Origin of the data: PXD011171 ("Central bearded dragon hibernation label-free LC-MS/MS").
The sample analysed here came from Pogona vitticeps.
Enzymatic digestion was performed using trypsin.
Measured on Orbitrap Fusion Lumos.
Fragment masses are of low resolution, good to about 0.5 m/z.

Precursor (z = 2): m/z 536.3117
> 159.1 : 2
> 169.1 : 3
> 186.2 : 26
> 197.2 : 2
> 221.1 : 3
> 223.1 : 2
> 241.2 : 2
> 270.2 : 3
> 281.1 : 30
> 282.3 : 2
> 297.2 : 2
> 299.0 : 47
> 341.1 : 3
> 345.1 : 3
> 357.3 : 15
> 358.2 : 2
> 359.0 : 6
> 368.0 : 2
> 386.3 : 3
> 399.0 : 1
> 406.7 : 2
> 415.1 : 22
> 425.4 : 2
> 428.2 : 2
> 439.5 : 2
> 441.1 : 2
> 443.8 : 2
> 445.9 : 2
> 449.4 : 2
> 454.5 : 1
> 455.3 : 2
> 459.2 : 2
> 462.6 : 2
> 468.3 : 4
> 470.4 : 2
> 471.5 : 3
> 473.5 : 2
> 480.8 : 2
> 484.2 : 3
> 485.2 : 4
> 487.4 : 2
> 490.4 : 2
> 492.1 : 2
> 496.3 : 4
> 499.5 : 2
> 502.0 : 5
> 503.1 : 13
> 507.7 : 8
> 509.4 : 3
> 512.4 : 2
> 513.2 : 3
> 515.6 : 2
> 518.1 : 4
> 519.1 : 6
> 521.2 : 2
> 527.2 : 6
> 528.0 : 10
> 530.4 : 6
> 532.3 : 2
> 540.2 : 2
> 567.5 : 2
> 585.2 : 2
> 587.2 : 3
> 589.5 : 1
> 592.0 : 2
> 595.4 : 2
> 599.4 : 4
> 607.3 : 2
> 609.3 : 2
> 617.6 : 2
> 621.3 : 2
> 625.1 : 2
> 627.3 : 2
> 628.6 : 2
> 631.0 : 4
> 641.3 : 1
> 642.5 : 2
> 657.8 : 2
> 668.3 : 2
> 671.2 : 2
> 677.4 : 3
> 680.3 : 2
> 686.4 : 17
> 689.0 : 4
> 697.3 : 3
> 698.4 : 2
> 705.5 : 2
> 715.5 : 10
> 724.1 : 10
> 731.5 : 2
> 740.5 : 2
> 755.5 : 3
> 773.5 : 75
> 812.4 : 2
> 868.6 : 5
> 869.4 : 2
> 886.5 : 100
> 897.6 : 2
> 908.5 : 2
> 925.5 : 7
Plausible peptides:
#1 GKLSSNQPIK | almost certain
PTMs: none
Monoisotopic mass: 1070.6084 Da
Precursor mass error: +0.4 ppm
From protein: Musculoskeletal embryonic nuclear protein 1 (LOC110080623, A0ABM5FKC3)
Protein positions: 342-351
Fragment matches:
y3	357.3
y5	599.4
y6	686.4
y7	773.5
y8	886.5
y9++	507.7
b2	186.2
b3	299.0
b4	386.3
b7	715.5
b9	925.5
y4-NH3	468.3
y6-H2O	668.3
y7-H2O	755.5
y8-H2O	868.6
b2-NH3	169.1
b3-H2O	281.1
a9	897.6
y8-H2O 13C	869.4